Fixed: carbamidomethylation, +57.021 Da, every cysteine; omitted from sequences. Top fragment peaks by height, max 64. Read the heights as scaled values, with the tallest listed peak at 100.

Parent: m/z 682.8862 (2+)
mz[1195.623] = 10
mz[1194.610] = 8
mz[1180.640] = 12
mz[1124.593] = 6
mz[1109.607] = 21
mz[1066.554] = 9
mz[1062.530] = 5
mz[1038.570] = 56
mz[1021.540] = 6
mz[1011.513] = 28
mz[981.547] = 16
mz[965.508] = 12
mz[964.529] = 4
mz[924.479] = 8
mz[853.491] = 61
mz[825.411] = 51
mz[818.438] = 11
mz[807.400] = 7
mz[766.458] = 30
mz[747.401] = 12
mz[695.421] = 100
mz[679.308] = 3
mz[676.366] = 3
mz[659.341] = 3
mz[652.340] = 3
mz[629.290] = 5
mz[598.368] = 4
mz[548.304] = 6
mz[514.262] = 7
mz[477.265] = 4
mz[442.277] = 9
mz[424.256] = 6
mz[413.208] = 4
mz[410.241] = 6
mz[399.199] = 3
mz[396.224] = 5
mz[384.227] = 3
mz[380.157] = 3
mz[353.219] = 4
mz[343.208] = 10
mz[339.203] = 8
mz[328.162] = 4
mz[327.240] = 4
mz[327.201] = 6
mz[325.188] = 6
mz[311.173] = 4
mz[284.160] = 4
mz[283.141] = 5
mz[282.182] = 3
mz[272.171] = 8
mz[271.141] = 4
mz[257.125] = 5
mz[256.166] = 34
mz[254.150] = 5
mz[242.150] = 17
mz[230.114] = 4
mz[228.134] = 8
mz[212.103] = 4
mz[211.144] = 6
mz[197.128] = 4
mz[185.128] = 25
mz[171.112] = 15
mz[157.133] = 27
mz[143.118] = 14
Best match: ALAAGQSAPGVVAPR 0.99
Formula: C59H101N19O18
Theoretical neutral mass: 1363.7572 Da
Cleavages seen: 11 of 14
Protein: Phenolphthiocerol/phthiocerol polyketide synthase subunit C (ppsC, P96202)
Species: Mycobacterium tuberculosis
Neutral mass: 1363.758 Da
Fragment annotation: 695.42 is y7, 853.49 is y9, 1038.57 is y11, 256.17 is b3, 766.46 is y8, 157.13 is a2, 185.13 is b2, 1109.61 is y12, 981.55 is y10, 1180.64 is y13, 343.21 is y3, 442.28 is y4, 272.17 is y2, 807.40 is b10-NH3, 424.26 is int PGVVA, 325.19 is int APGV, 1021.54 is y11-NH3, 327.20 is b4, 254.15 is int PGV, 257.13 is int AGQ, 353.22 is int PGVV, 328.16 is int AAGQ, 598.37 is y6, 964.53 is y10-NH3, 384.23 is b5, 652.34 is b8-H2O
Probable co-eluting peptide: VAAISVPVDHTEK, 2+, precursor 683.37. Ions: 171.11 is b2, 242.15 is b3, 514.26 is y4, 629.29 is y5, 825.41 is y7, 924.48 is y8, 1011.51 is y9, 1124.59 is y10

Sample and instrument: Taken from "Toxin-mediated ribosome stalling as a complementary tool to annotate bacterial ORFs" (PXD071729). Sample from Mycobacterium tuberculosis H37Rv. Digestion of the proteins employed trypsin. The instrument in this experiment was Orbitrap Eclipse.